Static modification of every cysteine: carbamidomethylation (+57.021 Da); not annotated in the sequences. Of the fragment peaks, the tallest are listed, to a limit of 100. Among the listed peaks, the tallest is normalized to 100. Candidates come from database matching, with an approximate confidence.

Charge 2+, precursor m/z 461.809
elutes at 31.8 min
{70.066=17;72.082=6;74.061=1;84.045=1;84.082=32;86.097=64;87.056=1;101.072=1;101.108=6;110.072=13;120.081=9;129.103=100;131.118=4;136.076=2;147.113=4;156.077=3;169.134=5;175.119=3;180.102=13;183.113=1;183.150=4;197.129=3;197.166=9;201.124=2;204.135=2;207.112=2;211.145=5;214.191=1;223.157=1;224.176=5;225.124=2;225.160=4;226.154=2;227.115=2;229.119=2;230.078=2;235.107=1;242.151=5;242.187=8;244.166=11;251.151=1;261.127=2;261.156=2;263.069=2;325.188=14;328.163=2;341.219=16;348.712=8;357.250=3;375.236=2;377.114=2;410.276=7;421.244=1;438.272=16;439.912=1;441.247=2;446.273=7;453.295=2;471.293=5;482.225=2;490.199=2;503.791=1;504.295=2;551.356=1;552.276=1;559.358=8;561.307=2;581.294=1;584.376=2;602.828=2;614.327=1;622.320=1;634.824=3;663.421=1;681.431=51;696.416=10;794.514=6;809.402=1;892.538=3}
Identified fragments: {"y1-18": 129.103, "L/I immonium": 86.097, "y6": 681.431, "K-17 immonium": 84.082, "P immonium": 70.066, "internal LPIN": 438.272, "y6^2": 341.219, "internal PIN": 325.188, "y2": 244.166, "b2": 242.187, "a1": 101.108, "y7": 794.514, "b2-18": 224.176, "y4": 471.293, "b2-17": 225.160, "y1": 147.113, "y3": 357.250, "y5": 584.376, "parent-17^2": 453.295, "y2-18": 226.154, "a2": 214.191, "N immonium": 87.056}
Interpretation: KLPINLPK - almost certain, 99%
Modified residues: none
Molecular formula: C44H79N11O10
Calculated monoisotopic mass: 921.6011 Da
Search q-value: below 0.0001
Protein match: Aspartate carbamoyltransferase regulatory chain (pyrI, Q7MZ14)
Species: Photorhabdus laumondii
Order not shown by the fragments: none
Probably co-isolated: LM(+15.99)DNPVHLASLR, 3+, precursor 461.25. Ions: y1 175.119, b2 261.127, y3 375.236, y4 446.273, b4 490.199, y5 559.358, y6 696.416, y8 892.538

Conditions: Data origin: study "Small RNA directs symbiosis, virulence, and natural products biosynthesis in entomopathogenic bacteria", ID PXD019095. The sample under study is from Photorhabdus laumondii. The protease used was trypsin. Run on Q Exactive.